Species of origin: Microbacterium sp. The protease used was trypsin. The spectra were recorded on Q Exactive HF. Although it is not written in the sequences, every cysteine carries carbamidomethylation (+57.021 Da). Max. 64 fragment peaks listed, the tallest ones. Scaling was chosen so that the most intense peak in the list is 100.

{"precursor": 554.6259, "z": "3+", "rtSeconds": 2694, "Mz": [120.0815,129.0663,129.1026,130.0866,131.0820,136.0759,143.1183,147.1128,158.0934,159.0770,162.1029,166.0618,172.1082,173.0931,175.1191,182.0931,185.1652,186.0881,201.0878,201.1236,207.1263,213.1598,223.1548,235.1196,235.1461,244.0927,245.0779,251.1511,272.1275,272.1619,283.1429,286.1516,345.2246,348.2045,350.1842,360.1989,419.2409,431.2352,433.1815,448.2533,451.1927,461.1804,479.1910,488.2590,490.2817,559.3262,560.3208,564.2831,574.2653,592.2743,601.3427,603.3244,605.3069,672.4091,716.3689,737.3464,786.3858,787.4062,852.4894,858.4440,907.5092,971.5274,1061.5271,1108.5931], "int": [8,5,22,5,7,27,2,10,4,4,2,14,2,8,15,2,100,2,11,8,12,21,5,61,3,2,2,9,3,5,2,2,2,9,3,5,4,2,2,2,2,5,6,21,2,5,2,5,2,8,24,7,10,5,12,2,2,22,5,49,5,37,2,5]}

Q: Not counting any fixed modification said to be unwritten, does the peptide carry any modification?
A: None.

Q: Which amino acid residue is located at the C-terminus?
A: R (arginine).

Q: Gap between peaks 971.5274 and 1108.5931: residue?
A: The match is histidine (H): gap 137.0657, residue mass 137.0589.

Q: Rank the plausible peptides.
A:
#1 VIEDPHLAADLGANAR [firm, 99%]

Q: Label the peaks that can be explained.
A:
internal GA 129.0663
y1-NH3 158.0934
y1 175.1191
a2 185.1652
internal AN 186.0881
internal PH-CO 207.1263
b2 213.1598
internal HL-CO 223.1548
internal PH 235.1196
internal ED 245.0779
internal HL 251.1511
internal PHL 348.2045
y3 360.1989
internal PHLA 419.2409
y4 431.2352
internal EDPH 479.1910
y5 488.2590
y6 601.3427
y12^2+ 603.3244
internal PHLAAD 605.3069
y7 716.3689
y8 787.4062
y9 858.4440
y10 971.5274
b10 1061.5271
y11 1108.5931